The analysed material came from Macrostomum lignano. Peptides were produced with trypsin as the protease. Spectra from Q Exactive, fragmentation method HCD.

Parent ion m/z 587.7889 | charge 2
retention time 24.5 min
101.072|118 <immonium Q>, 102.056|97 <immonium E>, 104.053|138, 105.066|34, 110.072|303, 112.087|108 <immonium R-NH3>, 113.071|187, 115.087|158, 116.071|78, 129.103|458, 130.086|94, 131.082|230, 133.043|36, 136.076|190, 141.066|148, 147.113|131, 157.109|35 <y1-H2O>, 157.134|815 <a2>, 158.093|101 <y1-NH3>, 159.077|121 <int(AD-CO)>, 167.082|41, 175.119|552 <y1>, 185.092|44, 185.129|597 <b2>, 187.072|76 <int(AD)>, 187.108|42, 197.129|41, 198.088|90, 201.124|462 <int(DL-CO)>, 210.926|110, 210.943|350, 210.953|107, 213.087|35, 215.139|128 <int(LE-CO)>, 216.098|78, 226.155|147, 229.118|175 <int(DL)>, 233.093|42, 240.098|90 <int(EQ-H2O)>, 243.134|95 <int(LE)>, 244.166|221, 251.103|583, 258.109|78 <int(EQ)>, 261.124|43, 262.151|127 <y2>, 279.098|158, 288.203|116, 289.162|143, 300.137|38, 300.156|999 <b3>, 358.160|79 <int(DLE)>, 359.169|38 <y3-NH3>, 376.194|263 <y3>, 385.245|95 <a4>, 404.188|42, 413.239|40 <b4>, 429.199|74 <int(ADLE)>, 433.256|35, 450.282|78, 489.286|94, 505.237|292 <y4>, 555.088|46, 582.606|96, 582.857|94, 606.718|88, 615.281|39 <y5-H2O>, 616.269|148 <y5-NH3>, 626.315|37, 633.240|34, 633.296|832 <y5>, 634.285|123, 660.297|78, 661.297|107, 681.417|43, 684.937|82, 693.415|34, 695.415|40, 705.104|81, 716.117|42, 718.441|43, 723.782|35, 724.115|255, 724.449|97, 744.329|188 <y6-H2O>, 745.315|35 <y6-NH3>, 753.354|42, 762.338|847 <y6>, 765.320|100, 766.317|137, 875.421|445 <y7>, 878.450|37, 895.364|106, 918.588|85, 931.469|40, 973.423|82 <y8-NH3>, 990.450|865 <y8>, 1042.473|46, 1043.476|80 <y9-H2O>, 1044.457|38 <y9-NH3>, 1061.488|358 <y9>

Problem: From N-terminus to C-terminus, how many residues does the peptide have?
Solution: 10 amino acid residues.

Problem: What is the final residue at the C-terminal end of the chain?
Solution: R, arginine.

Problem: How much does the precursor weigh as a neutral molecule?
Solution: Multiplying (m/z − 1.00728) by 2 gives a neutral mass of 1173.563 Da.

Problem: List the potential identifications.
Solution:
  LADLEQENSR	99%

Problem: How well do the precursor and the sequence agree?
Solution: Expected m/z 587.7886; deviation +0.6 ppm.

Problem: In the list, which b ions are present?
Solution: b2, b3 and b4.